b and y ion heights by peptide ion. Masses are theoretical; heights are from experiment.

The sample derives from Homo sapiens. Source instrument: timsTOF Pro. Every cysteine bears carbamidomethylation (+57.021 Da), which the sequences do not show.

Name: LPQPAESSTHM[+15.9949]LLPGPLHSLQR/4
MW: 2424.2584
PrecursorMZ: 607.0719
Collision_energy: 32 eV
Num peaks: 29
303.178 29 y(2)
320.680 35 y(5)++
339.203 24 b(3)
416.262 5 y(3)
425.748 34 y(7)++
454.259 42 y(8)++
502.785 69 y(9)++
503.294 76 y(4)
507.293 24 b(5)
559.327 22 y(10)++
598.274 36 b(11)++
615.870 26 y(11)++
636.335 6 b(6)
640.353 100 y(5)
654.816 21 b(12)++
711.358 29 b(13)++
753.437 14 y(6)
757.917 35 y(13)++
810.399 25 b(8)
850.489 16 y(7)
893.464 12 b(17)++
907.511 25 y(8)
911.447 24 b(9)
959.994 6 y(17)++
995.512 31 y(18)++
1004.564 31 y(9)
1044.039 42 y(19)++
1117.648 24 y(10)
1195.541 5 b(11)

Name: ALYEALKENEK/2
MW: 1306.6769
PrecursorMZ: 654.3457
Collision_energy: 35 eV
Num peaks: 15
276.155 32 y(2)
348.192 30 b(3)
390.198 33 y(3)
477.234 55 b(4)
519.241 56 y(4)
548.271 30 b(5)
647.336 100 y(5)
760.420 64 y(6)
789.451 13 b(7)
831.457 52 y(7)
918.493 12 b(8)
960.500 33 y(8)
1032.536 28 b(9)
1123.563 35 y(9)
1161.579 6 b(10)

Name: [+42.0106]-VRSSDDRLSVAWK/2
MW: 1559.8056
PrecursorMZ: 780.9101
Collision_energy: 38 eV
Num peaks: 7
385.219 20 b(3)
472.251 100 b(4)
587.278 16 b(5)
971.490 26 b(8)
974.542 10 y(8)
1089.569 39 y(9)
1176.601 5 y(10)

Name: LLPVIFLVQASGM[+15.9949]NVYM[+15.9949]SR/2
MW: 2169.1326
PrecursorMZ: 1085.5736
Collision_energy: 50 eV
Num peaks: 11
262.151 90 y(2)
423.297 36 b(4)
572.250 47 y(4)
683.449 100 b(6)
796.533 24 b(7)
895.602 13 b(8)
989.418 62 y(8)
1023.660 43 b(9)
1076.450 26 y(9)
1094.697 53 b(10)
1374.614 56 y(12)

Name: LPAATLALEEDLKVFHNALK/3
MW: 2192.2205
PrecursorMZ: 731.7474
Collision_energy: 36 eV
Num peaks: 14
260.197 62 y(2)
353.218 56 b(4)
454.266 17 b(5)
638.387 27 b(7)
729.404 74 y(6)
732.919 35 b(14)++
778.428 54 y(13)++
813.946 100 y(14)++
921.012 51 y(16)++
956.568 45 y(8)
967.523 81 b(18)++
992.049 87 y(18)++
1040.575 95 y(19)++
1124.583 14 b(11)

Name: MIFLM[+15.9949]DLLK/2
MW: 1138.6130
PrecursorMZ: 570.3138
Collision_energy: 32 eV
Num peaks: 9
245.132 15 b(2)
260.197 27 y(2)
373.281 45 y(3)
488.308 30 y(4)
635.343 49 y(5)
748.427 44 y(6)
767.347 13 b(6)
895.496 100 y(7)
1008.580 13 y(8)

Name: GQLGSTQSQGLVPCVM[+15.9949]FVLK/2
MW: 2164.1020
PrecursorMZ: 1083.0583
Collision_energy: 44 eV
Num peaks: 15
260.197 63 y(2)
359.265 43 y(3)
443.225 49 b(5)
506.334 11 y(4)
672.331 47 b(7)
752.438 52 y(6)
759.363 43 b(8)
887.422 55 b(9)
944.443 54 b(10)
1009.521 100 y(8)
1057.527 41 b(11)
1108.589 61 y(9)
1156.596 56 b(12)
1278.695 23 y(11)
1493.786 83 y(13)